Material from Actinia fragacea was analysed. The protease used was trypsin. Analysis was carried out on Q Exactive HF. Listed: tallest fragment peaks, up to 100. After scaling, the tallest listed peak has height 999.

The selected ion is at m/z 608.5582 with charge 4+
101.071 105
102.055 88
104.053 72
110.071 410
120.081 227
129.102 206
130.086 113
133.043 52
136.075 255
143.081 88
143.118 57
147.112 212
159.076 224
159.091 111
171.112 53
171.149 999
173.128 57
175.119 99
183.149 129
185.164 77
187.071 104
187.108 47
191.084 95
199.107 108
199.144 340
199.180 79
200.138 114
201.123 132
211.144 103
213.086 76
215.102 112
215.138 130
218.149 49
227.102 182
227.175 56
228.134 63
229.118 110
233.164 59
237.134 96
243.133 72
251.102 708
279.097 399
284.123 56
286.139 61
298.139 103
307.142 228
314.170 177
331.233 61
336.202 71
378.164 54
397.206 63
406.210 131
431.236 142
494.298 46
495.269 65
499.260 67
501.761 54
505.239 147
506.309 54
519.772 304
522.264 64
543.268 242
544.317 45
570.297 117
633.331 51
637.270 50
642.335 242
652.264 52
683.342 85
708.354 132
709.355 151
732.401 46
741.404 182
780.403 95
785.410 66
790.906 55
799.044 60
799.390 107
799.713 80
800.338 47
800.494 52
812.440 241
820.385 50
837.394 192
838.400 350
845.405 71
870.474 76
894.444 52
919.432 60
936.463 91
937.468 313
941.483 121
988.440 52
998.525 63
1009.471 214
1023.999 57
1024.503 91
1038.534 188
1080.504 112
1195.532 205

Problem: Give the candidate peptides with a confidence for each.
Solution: VVDAPIFHVNADDPEAVVHVC[Carbamidomethyl]K
Probability correct: 0.99
Lower-ranked matches: -

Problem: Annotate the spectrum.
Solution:
m/z 147.11: y1
m/z 307.14: y2
m/z 406.21: y3
m/z 543.27: y4
m/z 642.34: y5
m/z 741.40: y6
m/z 812.44: y7
m/z 941.48: y8
m/z 1038.53: y9
m/z 519.77: y9++
m/z 845.41: y15++
m/z 1024.00: y18++
m/z 199.14: b2
m/z 314.17: b3
m/z 129.10: y1-H2O
m/z 130.09: y1-NH3
m/z 431.24: b8-H2O++
m/z 837.39: b16-NH3++
m/z 936.46: b18-NH3++
m/z 171.15: a2
m/z 284.12: int DAP
m/z 286.14: int VDA
m/z 298.14: int PEA
m/z 336.20: int VVH
m/z 397.21: int DAPI
m/z 495.27: int PIFH
m/z 633.33: int PEAVVH
m/z 102.06: imm(E)
m/z 110.07: imm(H)
m/z 120.08: imm(F)
m/z 133.04: imm(C(cam))
m/z 1024.50: y18++ isotope

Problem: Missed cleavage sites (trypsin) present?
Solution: No, none.

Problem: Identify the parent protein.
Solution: 2-oxoglutarate dehydrogenase, mitochondrial (LOC116302567, A0A6P8ILR2, Actinia tenebrosa), residues 455 to 476.

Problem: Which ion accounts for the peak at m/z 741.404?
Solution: Ion y6 is the peak at m/z 741.404: the last 6 residues (VVHVCK), charge 1+.

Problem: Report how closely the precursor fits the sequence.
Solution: Calculated m/z: 608.5573; error: +1.4 ppm.